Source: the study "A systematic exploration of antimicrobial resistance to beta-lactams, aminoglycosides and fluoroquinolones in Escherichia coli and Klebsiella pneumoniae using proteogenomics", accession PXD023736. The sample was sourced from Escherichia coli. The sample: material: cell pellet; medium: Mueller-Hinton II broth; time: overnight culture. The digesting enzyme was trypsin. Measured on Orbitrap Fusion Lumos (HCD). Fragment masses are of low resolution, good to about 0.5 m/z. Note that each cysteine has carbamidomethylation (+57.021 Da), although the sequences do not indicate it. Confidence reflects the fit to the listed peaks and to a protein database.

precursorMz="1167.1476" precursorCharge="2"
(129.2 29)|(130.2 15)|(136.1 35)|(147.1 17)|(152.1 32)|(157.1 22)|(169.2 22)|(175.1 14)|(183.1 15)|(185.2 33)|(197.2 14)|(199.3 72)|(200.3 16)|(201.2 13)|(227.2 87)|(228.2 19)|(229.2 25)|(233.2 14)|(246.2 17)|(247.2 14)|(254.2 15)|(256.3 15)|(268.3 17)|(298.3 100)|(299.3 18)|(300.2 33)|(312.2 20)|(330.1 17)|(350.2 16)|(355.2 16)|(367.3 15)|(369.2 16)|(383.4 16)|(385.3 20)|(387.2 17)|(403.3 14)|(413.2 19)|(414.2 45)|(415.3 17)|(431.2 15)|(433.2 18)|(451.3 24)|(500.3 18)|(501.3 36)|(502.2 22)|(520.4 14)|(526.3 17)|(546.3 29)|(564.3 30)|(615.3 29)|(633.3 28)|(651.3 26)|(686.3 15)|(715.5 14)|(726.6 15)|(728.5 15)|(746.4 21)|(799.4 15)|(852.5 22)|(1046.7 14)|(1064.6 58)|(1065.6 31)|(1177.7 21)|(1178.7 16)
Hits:
#1 LIAIDMDGTLLLPDHTISPAVK	0.99
Mass error: +4.0 ppm
Bond coverage: 11 of 21
Source protein: Sugar phosphatase YidA (yidA, P0A8Y5)
Location: 5-26
Ions assigned: {"298.3": "b3", "227.2": "b2", "199.3": "a2", "1064.6": "y10", "414.2": "y4", "501.3": "y5", "300.2": "y3-NH3", "1065.6": "y10 isotope", "229.2": "y2-NH3", "852.5": "y8", "1177.7": "y11", "246.2": "y2", "526.3": "b5", "147.1": "y1", "415.3": "y4 isotope", "1178.7": "y11 isotope", "383.4": "a4", "715.5": "y7"}